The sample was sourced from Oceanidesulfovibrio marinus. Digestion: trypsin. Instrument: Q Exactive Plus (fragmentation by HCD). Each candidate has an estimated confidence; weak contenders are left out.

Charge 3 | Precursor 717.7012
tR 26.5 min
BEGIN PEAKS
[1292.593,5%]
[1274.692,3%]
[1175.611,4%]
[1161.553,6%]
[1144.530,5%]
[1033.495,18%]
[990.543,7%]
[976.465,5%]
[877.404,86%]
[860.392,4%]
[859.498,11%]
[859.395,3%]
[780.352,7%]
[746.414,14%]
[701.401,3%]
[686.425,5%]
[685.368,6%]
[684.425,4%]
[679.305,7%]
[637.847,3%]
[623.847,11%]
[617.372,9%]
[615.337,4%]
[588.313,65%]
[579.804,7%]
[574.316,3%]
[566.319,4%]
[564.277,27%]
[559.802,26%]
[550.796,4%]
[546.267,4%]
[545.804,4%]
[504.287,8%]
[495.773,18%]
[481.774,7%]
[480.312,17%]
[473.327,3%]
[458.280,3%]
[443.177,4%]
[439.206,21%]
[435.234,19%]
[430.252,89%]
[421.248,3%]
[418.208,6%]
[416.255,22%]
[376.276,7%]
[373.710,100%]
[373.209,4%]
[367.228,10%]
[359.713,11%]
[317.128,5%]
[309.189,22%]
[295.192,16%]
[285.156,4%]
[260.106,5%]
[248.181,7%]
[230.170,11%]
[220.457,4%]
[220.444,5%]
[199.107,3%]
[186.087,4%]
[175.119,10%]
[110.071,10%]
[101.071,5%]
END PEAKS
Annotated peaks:
175.119	y1 +R
435.234	y3 +PY
564.277	y4 +E
679.305	y5 +D
780.352	y6 +T
877.404	y7 +P
439.206	y7^2
976.465	y8 +V
1033.495	y9 +G
1161.553	y10 +Q
1292.593	y11 +M
367.228	b1 +[+229.1629]-H
480.312	b2 +I
617.372	b3 +H
309.189	b3^2
746.414	b4 +E
373.710	b4^2
859.498	b5 +L
430.252	b5^2
990.543	b6 +M
495.773	b6^2
559.802	b7^2 +Q
1175.611	b8 +G
588.313	b8^2
1274.692	b9 +V
637.847	b9^2
418.208	y3-NH3
546.267	y4-H2O
859.395	y7-H2O
1144.530	y10-NH3
421.248	b5-H2O^2
550.796	b7-H2O^2
579.804	b8-NH3^2
186.087	internal QG
199.107	internal PT
260.106	internal MQ
285.156	internal QGV
317.128	internal MQG
443.177	internal PTDE
101.071	Imm-Q
110.071	Imm-H
230.170	cleaved tag
Putative IDs: {"[+229.1629]-HIHELMQGVPTDEPYR": "99%"}
Chemical formula: C92[13C]4H148N25[15N]O28S; Precursor error: +1.7 ppm; Share of listed intensity explained: 83%; Order not shown by the fragments: P14-Y15